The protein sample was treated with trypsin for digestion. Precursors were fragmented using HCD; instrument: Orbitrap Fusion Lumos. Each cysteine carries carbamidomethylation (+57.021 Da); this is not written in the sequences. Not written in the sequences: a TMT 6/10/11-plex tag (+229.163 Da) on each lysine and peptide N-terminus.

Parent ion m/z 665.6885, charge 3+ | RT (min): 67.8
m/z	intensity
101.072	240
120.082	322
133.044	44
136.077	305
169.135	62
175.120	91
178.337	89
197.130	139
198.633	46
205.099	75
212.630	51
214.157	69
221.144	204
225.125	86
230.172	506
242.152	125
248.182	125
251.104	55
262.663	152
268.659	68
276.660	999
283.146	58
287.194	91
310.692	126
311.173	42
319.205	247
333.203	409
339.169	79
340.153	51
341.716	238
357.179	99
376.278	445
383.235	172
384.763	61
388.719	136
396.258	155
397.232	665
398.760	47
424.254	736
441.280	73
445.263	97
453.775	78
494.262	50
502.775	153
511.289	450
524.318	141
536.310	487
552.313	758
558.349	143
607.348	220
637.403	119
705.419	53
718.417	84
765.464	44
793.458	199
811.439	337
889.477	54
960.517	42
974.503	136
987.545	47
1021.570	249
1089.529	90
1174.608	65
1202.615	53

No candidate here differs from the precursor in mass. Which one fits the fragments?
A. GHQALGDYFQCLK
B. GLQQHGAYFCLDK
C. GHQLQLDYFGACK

GHQLQLDYFGACK, choice C. b and y ions matched in the spectrum: 9 for A, 5 for B and 19 for C.

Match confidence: almost certain
Fragment annotation:
- 101.072: Q immonium
- 120.082: F immonium
- 133.044: C(cam) immonium
- 136.077: Y immonium
- 205.099: int(FG)
- 212.630: b2^2
- 214.157: int(QL-CO)
- 230.172: intact tag
- 242.152: int(QL)
- 268.659: y2^2
- 276.660: b3^2
- 287.194: b1
- 333.203: b4^2
- 357.179: int(QLD)
- 376.278: y1
- 388.719: b5-NH3^2
- 396.258: a2
- 397.232: b5^2
- 424.254: b2
- 445.263: b6-NH3^2
- 453.775: b6^2
- 502.775: b7-NH3^2
- 511.289: b7^2
- 524.318: a3
- 536.310: y2
- 552.313: b3
- 607.348: y3
- 765.464: a5
- 793.458: b5
- 811.439: y5
- 974.503: y6
- 1021.570: b7
- 1089.529: y7
- 1202.615: y8